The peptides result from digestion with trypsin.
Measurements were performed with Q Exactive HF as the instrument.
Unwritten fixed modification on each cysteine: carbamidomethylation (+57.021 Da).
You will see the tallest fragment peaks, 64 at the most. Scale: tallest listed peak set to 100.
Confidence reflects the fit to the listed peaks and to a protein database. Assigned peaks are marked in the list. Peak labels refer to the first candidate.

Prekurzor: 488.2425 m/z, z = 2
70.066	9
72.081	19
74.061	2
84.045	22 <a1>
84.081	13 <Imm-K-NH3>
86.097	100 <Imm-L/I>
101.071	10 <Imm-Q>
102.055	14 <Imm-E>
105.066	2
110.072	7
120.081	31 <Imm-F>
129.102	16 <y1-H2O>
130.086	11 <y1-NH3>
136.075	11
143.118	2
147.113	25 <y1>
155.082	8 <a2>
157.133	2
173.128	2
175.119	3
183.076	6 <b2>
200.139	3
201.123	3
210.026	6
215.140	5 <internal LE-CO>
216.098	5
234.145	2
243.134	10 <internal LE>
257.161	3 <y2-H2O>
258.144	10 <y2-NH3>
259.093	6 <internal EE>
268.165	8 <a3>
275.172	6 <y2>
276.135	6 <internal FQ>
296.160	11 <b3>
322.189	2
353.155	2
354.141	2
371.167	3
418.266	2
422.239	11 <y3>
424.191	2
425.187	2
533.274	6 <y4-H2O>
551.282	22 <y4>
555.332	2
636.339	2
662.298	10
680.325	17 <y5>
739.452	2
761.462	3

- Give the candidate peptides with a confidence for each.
  [Gln->pyro-Glu]-QALEEFQK (99%)

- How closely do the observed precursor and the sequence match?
  The mass error is -0.5 ppm, as the calculated m/z is 488.2427.